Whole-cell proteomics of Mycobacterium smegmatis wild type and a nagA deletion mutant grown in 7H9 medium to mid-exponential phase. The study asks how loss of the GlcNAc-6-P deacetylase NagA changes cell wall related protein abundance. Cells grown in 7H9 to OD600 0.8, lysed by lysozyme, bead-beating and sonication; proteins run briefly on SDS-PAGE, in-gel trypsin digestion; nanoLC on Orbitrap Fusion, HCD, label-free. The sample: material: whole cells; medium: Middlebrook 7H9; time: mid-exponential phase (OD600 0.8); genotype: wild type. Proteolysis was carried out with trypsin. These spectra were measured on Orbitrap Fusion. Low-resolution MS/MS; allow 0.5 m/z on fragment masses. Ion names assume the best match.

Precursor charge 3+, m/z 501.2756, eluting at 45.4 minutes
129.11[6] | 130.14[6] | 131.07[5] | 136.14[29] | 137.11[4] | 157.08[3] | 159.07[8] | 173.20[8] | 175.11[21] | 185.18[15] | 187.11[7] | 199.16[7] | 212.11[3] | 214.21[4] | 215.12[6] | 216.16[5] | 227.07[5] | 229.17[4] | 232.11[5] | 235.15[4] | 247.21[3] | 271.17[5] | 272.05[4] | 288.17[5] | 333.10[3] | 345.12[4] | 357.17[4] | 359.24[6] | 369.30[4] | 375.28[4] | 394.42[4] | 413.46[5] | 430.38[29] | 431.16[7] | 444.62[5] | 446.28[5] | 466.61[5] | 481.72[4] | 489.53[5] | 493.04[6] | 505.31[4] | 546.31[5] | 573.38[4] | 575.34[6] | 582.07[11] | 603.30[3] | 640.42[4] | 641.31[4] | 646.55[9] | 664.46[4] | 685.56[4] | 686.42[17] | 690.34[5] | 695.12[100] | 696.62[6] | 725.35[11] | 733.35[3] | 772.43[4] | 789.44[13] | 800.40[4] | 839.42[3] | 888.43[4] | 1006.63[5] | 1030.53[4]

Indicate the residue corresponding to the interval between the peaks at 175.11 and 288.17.
The spacing of 113.06 matches leucine or isoleucine (L/I), whose residue mass is 113.08.

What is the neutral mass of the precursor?
Result 1500.805 Da; calc: (m/z − 1.00728) × 3.

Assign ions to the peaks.
y1	175.11
y2	288.17
y3	359.24
y4	430.38
y9	1006.63
y10²⁺	582.07
y11²⁺	646.55
y12²⁺	695.12
immonium Y	136.14

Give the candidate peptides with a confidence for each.
#1 IPERVENYAAALR: firm, 99%

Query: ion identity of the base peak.
At m/z 695.12: y12²⁺, corresponding to the last 12 residues (PERVENYAAALR), charge 2+.

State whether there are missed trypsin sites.
n = 1; after R4.

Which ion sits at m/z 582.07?
The peak at m/z 582.07 belongs to y10²⁺, i.e. the last 10 residues (RVENYAAALR), charge 2+.

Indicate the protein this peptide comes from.
DUF885 domain-containing protein (MSMEI_2924, I7FKZ5), residues 146 to 158 (not unique: other genes encoding it, 1).